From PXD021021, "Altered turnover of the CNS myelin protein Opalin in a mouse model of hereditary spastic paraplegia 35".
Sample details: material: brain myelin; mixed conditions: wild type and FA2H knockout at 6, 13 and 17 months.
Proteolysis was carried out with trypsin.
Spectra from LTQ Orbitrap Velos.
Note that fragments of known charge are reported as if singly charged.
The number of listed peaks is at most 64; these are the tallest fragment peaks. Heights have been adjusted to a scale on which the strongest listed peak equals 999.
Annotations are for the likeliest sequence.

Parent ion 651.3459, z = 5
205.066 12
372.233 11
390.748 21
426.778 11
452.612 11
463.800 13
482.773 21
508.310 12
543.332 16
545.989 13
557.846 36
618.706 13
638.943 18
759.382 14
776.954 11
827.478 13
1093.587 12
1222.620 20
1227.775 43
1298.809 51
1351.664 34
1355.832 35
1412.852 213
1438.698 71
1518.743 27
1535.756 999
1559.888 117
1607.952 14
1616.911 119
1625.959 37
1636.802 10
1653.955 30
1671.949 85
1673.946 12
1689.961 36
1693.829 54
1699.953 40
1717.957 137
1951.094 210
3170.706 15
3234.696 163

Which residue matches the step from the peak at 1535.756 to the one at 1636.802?
The interval measures 101.046 and matches threonine (T), residue mass 101.048.

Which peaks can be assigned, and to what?
y9++ at 482.773, y10 at 1093.587, y11 at 1222.620, y12 at 1351.664, y13 at 1438.698, y14 at 1535.756, y15 at 1636.802, y16 at 1693.829, b3++ at 426.778, b4++ at 508.310, b5++ at 557.846, b5+++ at 372.233, b6 at 1227.775, b7 at 1298.809, b8 at 1355.832, b8+++ at 452.612, b9 at 1412.852, b10 at 1559.888, b11 at 1616.911, b12 at 1717.957, y14-NH3 at 1518.743, y14-H2O++ at 759.382, b12-CH4SO at 1653.955, b12-H2O at 1699.953, a12 at 1689.961, internal-GM(+15.99) at 205.066

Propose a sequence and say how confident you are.
(+229.16)-K(+229.16)QHYVLAGGM(+15.99)GTPSEEEPSRPSPAPR (fairly high, 90%)

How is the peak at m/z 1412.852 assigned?
Assignment for m/z 1412.852: b9, i.e. the first 9 residues (KQHYVLAGG), charge 1+.

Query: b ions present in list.
b3, b4, b5, b6, b7, b8, b9, b10, b11 and b12.

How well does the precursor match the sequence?
Theoretical m/z 651.3425; mass error +5.2 ppm.

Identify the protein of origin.
Huntingtin-interacting protein 1-related protein (Hip1r, Q9JKY5), residues 1006 to 1031.